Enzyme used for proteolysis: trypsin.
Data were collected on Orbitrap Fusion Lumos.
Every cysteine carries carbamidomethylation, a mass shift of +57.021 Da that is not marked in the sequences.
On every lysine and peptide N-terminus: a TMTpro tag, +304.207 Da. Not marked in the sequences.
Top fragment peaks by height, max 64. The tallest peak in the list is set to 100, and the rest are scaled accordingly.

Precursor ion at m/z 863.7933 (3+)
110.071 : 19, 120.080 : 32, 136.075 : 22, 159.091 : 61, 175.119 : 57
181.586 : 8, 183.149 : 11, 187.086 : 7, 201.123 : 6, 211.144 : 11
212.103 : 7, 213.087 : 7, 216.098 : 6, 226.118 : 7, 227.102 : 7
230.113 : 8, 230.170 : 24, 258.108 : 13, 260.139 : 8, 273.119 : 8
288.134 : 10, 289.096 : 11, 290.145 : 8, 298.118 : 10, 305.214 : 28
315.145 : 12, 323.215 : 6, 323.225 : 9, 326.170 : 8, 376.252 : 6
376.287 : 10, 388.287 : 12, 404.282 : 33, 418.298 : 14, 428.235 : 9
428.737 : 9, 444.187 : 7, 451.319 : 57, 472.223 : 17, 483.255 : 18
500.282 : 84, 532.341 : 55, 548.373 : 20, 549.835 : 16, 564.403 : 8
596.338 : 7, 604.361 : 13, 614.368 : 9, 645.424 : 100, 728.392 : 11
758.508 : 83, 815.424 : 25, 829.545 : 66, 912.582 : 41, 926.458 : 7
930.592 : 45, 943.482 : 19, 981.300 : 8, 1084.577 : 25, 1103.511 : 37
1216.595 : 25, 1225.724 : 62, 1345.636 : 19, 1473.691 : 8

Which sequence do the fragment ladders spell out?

For the precursor at m/z 863.7933 in charge state 3+, the neutral mass is 2588.358 Da.

y ions read from the C-terminal end; the starting point is water plus a proton (19.018):
y1 175.119: +156.101 = R
y2 290.145: +115.026 = D
y4 500.282: +210.137 = possibly L/I + P
y6 728.392: +228.110 = possibly D + L/I, or E + V, or M + P
y7 815.424: +87.032 = S
y8 943.482: +128.058 = Q
y9 1103.511: +160.029 = C(+57.02)
y10 1216.595: +113.084 = L/I
y11 1345.636: +129.041 = E
y12 1473.691: +128.055 = Q
From the final y ion to the full peptide (MH+): 1115.67 = residues left unassigned

b-ion ladder, read starting at the N-terminus, from a single proton (1.007):
b1 404.282: +403.275 = V with the terminal +304.21
b2 532.341: +128.059 = Q
b3 645.424: +113.083 = L/I
b4 758.508: +113.084 = L/I
b5 829.545: +71.037 = A
b6 930.592: +101.047 = T

The complement of y 1473.691 lies 186.09 from b 930.592: W

The steps fix VQLLATWQELCQS{228.110}{210.137}DR, where a mass stands for residues that they leave open. L stands for leucine or isoleucine, which have the same mass.

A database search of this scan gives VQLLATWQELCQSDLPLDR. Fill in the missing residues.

The gap of 228.110 is DL, calculated 228.111.
The gap of 210.137 is PL, calculated 210.137.
Peptide mass: 2588.359 Da (calculated).

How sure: confident
What each peak is: immonium W 159.091, y1 175.119, internal LP-CO 183.149, internal LP 211.144, internal QS 216.098, internal QE-CO 230.113, internal QE 258.108, internal TW-CO 260.139, y2-NH3 273.119, internal TW 288.134, internal CQ 289.096, y2 290.145, cleaved tag 305.214, internal WQ 315.145, internal DLP 326.170, a1 376.287, b1 404.282, internal WQE 444.187, y4-NH3 483.255, y4 500.282, b2 532.341, y5-NH3 596.338, b3 645.424, y6 728.392, b4 758.508, y7 815.424, b5 829.545, b6-H2O 912.582, y8-NH3 926.458, b6 930.592, y8 943.482, y9 1103.511, y10 1216.595, y11 1345.636, y12 1473.691